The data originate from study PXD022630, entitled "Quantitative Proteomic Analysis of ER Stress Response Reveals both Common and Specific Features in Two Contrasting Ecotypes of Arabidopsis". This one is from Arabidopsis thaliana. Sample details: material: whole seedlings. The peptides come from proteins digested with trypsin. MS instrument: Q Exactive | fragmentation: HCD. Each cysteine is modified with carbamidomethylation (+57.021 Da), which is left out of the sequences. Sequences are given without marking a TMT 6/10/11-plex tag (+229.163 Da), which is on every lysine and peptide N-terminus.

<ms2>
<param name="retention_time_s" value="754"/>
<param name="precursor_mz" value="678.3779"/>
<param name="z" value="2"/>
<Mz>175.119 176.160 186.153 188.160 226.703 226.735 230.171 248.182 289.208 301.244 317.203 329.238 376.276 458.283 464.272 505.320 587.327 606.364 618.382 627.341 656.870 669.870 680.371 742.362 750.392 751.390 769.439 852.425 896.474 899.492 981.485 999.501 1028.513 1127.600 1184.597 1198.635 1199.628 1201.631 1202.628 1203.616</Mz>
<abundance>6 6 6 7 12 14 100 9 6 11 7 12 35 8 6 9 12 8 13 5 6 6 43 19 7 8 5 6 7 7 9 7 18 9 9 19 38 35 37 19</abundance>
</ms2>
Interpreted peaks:
376.276  y(1)
505.320  y(2)
606.364  y(3)
769.439  y(4)
329.238  b(1)
458.283  b(2)
587.327  b(3)
750.392  b(4)
301.244  a(1)
669.870  prec-NH3++
230.171  intact tag
Peptide call: VEEYTEK
Probability correct: 90%
Modifications: only the fixed ones | Cleavages seen: 6 of 6 | Precursor neutral mass: 1354.741 Da | Residues the ladder does not order: none